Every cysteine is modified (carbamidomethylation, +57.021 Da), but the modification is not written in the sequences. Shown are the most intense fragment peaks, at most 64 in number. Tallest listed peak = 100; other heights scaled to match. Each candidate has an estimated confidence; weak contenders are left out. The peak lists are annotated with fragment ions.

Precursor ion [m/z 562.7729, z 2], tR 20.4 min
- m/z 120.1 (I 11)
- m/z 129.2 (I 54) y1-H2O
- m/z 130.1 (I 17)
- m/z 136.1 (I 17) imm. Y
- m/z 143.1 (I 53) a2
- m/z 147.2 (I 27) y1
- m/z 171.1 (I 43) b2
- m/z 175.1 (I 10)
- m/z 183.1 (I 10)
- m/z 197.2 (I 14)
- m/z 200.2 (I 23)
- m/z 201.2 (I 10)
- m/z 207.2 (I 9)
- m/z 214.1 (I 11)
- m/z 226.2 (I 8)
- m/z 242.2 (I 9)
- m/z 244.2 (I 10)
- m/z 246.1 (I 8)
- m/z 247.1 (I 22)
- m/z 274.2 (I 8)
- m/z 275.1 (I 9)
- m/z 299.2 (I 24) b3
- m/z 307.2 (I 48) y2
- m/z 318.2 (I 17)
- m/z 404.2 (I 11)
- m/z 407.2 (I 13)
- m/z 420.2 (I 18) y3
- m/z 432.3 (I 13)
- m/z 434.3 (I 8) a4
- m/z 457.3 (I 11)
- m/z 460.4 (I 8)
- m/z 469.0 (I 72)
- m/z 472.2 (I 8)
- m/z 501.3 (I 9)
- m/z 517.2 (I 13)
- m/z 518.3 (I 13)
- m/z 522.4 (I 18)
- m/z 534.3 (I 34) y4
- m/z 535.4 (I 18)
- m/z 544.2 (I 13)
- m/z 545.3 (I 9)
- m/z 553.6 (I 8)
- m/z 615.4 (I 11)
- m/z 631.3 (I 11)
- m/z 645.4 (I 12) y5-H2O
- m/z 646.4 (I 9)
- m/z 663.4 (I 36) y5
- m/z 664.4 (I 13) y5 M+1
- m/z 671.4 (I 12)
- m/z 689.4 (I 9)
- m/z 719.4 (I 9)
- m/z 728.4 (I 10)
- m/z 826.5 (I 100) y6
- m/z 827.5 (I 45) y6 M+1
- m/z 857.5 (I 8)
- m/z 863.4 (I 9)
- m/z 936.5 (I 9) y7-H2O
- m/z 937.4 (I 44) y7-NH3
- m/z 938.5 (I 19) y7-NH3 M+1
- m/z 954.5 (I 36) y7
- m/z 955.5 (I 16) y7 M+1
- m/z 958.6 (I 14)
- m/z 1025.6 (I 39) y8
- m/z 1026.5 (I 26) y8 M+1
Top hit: VAQYENLCK - 99%
Mods: only the fixed ones
Elemental formula: C48H77N13O16S
Share of listed intensity explained: 57%
Bond coverage: 8 of 8
Source protein: Histidine kinase/HSP90-like ATPase domain-containing protein (A0A913WZW4)
Location: 557-565
Residues the ladder does not order: none

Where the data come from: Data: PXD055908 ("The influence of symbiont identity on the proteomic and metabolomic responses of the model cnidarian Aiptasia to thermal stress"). The sample was sourced from Exaiptasia diaphana. The sample: material: host tissue fraction (symbionts removed). Digestion of the proteins employed trypsin. The peptide ions were fragmented by HCD; the mass spectrometer was Orbitrap Fusion Lumos. Fragment m/z values are accurate only to about 0.5.